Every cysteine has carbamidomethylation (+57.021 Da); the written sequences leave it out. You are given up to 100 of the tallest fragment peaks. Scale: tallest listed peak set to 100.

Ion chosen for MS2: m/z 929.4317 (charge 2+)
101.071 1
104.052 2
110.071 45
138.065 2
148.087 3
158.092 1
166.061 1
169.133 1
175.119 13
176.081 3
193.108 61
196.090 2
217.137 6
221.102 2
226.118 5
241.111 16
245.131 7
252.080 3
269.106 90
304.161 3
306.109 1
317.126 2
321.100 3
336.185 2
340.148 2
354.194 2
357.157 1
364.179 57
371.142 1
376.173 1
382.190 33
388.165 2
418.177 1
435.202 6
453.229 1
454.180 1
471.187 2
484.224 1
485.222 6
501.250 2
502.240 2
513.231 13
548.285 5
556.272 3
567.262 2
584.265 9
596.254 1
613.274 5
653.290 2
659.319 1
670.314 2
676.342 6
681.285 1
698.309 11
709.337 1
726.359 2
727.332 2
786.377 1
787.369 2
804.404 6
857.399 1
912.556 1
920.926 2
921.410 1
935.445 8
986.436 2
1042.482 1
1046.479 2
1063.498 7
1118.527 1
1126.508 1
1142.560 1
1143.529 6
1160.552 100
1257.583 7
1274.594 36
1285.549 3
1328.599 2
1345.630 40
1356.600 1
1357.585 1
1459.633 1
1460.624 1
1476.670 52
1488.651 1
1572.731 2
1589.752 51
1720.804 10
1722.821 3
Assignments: 175.119 y1; 304.161 y2; 435.202 y3; 548.285 y4; 676.342 y5; 804.404 y6; 935.445 y7; 1063.498 y8; 1160.552 y9; 1274.594 y10; 1345.630 y11; 1476.670 y12; 1589.752 y13; 1720.804 y14; 269.106 b2; 382.190 b3; 513.231 b4; 584.265 b5; 698.309 b6; 158.092 y1-17; 418.177 y3-17; 659.319 y5-17; 787.369 y6-17; 1046.479 y8-17; 1143.529 y9-17; 1328.599 y11-17; 1459.633 y12-17; 1572.731 y13-17; 364.179 b3-18; 681.285 b6-17; 241.111 a2; 354.194 a3; 556.272 a5; 670.314 a6; 920.926 prec-17(2+); 217.137 int(MI-28); 226.118 int(PQ); 245.131 int(MI); 317.126 int(MAN); 357.157 int(PQM); 376.173 int(MIM); 388.165 int(QMQ); 501.250 int(MQQL); 613.274 int(PQMQQ); 726.359 int(PQMQQL); 101.071 imm(Q); 104.052 imm(M); 110.071 imm(H); 1460.624 y12-17+i
Likeliest peptide: HMIMANPQMQQLMER
Match confidence: 99%
Modified residues: none; Error: -1.6 ppm; Matched intensity: 83%; Residues whose order the peaks leave open: none

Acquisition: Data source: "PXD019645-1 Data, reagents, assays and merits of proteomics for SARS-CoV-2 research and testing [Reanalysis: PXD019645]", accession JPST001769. Peptides were generated by digestion with trypsin. These spectra were measured on Orbitrap Fusion Lumos.